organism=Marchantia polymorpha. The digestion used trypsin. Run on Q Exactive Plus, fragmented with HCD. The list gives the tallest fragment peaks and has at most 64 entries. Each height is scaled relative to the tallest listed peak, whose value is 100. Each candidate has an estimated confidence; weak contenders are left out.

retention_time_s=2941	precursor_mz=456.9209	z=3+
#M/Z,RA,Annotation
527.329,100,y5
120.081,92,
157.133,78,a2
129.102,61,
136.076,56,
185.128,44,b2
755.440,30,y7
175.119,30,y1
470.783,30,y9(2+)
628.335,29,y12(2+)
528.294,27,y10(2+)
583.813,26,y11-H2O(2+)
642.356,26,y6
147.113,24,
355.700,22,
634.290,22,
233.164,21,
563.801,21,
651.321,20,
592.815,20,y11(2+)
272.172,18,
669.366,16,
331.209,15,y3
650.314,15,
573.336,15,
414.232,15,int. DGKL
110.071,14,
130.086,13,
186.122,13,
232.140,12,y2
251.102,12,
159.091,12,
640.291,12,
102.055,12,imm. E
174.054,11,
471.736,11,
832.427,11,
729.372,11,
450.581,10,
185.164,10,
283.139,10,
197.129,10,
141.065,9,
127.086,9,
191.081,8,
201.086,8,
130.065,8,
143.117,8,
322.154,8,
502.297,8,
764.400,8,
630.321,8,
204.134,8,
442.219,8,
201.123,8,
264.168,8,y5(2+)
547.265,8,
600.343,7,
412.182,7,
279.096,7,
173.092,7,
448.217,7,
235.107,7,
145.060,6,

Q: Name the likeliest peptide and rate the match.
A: LAEDGKLDPVVGR
Confidence in the match: 99%

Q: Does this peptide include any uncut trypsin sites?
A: Yes, 1; the enzyme did not cut after K6.